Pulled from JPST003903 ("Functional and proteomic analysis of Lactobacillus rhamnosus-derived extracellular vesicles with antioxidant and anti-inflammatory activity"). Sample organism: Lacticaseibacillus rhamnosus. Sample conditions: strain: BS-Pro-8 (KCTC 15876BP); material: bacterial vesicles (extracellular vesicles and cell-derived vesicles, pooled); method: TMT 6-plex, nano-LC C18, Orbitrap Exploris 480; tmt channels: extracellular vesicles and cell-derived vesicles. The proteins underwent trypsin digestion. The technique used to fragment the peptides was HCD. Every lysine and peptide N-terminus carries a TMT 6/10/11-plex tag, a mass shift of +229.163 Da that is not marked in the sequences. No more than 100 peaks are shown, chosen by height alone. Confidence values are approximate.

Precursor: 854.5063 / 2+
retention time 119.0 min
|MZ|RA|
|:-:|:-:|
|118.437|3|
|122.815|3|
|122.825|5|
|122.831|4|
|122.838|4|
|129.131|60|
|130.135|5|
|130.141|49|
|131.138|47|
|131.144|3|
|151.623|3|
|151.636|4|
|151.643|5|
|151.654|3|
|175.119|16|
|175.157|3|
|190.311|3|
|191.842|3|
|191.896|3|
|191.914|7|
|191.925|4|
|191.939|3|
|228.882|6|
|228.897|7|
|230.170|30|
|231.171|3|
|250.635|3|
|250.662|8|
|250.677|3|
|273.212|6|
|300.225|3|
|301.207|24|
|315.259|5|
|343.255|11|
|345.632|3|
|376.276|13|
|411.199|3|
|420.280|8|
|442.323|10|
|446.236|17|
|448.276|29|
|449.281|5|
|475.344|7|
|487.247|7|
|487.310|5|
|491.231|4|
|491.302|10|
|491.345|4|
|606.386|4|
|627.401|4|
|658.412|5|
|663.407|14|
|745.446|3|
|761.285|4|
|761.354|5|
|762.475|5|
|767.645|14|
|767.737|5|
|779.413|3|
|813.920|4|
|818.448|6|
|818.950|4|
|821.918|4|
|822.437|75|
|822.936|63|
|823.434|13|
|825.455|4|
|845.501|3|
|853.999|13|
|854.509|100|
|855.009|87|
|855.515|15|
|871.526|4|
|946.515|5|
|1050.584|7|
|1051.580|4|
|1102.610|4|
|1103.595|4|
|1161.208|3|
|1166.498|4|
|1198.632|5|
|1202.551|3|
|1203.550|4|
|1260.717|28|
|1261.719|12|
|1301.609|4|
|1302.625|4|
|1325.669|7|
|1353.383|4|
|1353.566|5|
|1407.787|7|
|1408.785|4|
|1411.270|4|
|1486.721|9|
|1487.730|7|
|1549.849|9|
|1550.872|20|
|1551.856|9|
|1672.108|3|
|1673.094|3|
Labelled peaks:
- y1 +K, 376.28
- y2 +V, 475.34
- y3 +M, 606.39
- y4 +G, 663.41
- y5 +V, 762.48
- y8 +SSN, 1050.58
- y10 +PL, 1260.72
- y11 +F, 1407.79
- b1 +A, 301.21
- b2 +F, 448.28
- b4 +PL, 658.41
- b5 +S, 745.45
- b7 +SN, 946.52
- b9 +VG, 1102.61
- a1, 273.21
- a2, 420.28
- cleaved tag, 230.17
- reporter, 129.13
- reporter, 130.14
- reporter, 130.14
- reporter, 131.14
- reporter, 131.14
- cleaved tag iso1, 231.17
- b2 iso1, 449.28
- y8 iso1, 1051.58
- y10 iso1, 1261.72
- y11 iso1, 1408.79
Matches:
- AFPLSSNVGMVK	90%
Chemical formula: C72[13C]8H132N16[15N]2O20S
Precursor error: +10.8 ppm
Backbone bonds with an ion: 9 of 11
Neutral mass: 1706.998 Da